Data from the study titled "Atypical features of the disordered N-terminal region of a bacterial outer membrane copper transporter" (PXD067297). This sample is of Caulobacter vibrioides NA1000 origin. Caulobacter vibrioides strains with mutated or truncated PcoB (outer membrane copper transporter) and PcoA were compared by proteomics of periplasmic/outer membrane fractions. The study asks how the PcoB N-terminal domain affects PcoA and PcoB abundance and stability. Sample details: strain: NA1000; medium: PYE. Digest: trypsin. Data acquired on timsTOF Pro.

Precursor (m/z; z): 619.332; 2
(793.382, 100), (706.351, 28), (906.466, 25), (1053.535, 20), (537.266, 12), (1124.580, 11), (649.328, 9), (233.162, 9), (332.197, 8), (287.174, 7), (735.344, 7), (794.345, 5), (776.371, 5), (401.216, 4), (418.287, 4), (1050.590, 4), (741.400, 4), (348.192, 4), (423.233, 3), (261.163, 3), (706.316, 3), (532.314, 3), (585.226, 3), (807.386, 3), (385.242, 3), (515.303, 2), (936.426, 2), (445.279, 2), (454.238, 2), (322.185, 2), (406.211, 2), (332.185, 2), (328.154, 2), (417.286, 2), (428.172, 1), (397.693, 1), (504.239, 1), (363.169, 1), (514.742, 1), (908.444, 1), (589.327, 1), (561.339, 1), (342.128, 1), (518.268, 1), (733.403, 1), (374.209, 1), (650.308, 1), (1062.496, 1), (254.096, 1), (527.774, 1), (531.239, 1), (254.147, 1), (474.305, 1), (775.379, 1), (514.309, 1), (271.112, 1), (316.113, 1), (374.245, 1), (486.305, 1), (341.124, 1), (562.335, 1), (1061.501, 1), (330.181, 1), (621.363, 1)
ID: IAFISGPETFR (confidence 99%)
Intensity explained: 67% | Backbone bonds with an ion: 8 of 10 | Source protein: LacI-family transcriptional regulator (CCNA_01556, A0A0H3C7Q7) | Location: 204-214 | Protein's organism: Caulobacter vibrioides | Order not shown by the fragments: P7-E8, F10-R11
Peak annotations: y2 (322.185), int FIS-H2O (330.181), b3 (332.197), int FIS (348.192), y3-NH3 (406.211), a4 (417.286), y3 (423.233), b4 (445.279), b5-H2O (514.309), y9-H2O++ (518.268), b5 (532.314), a6 (561.339), b6 (589.327), y5 (649.328), y6 (706.351), y7-H2O (775.379), y7 (793.382), y8 (906.466), y9 (1053.535), y10 (1124.580)